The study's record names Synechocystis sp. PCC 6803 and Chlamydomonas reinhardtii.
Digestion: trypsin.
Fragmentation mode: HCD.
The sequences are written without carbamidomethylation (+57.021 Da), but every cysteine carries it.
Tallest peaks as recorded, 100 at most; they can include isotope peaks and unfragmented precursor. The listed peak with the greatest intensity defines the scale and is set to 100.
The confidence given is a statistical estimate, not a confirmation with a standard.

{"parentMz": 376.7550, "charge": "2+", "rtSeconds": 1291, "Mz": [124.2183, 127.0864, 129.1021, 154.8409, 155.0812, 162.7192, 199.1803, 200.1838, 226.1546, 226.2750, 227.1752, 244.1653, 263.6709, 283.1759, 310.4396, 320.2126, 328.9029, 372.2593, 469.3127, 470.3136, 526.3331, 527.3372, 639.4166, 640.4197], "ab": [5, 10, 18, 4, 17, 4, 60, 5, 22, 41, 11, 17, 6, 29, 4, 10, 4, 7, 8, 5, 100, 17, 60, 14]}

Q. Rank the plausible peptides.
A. ILGPKPK
ID confidence: 0.99

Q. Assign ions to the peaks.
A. [(526.3331, "y5"), (639.4166, "y6"), (199.1803, "a2"), (283.1759, "internal GPK"), (226.1546, "y2-H2O"), (129.1021, "y1-H2O"), (244.1653, "y2"), (527.3372, "y5 M+1"), (155.0812, "internal GP"), (640.4197, "y6 M+1"), (227.1752, "b2"), (127.0864, "internal GP-CO"), (320.2126, "y6^2+"), (469.3127, "y4"), (372.2593, "y3"), (263.6709, "y5^2+"), (200.1838, "a2 M+1"), (470.3136, "y4 M+1")]

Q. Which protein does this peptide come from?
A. DNA-directed RNA polymerase subunit beta'' (rpoC2, Q7PCJ6, Chlamydomonas reinhardtii), residues 588 to 594.

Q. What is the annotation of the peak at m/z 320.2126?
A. That peak, m/z 320.2126, is y6^2+: the last 6 residues (LGPKPK), charge 2+.

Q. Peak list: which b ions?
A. b2.